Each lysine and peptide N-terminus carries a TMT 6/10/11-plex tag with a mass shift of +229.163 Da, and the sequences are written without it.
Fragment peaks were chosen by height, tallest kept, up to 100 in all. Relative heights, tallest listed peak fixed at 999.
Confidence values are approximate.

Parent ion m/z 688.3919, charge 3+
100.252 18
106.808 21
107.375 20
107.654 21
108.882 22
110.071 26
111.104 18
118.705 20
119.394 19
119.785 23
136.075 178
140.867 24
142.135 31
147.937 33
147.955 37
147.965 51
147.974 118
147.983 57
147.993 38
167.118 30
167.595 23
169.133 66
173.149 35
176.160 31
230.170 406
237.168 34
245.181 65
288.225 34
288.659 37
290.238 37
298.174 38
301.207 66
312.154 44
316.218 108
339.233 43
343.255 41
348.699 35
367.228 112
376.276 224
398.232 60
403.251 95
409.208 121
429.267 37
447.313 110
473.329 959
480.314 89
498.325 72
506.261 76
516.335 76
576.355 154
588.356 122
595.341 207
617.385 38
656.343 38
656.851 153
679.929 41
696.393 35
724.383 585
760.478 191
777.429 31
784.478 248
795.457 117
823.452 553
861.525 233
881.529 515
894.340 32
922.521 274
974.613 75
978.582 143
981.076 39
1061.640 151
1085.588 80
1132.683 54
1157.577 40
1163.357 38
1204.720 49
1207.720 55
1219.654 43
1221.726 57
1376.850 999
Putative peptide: HIDEVVYPPPVDPK
ID confidence: 0.99
Alternative assignments: -
Molecular formula: C91[13C]8H153N19[15N]2O26
Precursor mass error: +1.6 ppm
Bond coverage: 12 of 13
Measured neutral mass: 2062.154 Da
Peak annotations: 110.071 = imm. H | 136.075 = imm. Y | 230.170 = whole tag | 237.168 = y2^2+ | 298.174 = b3^2+ | 312.154 = int PVD | 339.233 = a1 | 367.228 = b1 | 376.276 = y1 | 409.208 = int PPVD | 473.329 = y2 | 480.314 = b2 | 506.261 = int PPPVD | 588.356 = y3 | 595.341 = b3 | 696.393 = a4 | 724.383 = b4 | 784.478 = y5 | 795.457 = a5 | 823.452 = b5 | 881.529 = y6 | 922.521 = b6 | 978.582 = y7 | 1085.588 = b7

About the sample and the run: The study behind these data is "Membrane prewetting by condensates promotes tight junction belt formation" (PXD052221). The sample was sourced from Canis lupus familiaris. Conditions of this sample: strain: MDCK-II. enzyme=trypsin. The spectra were recorded on Orbitrap Fusion Lumos.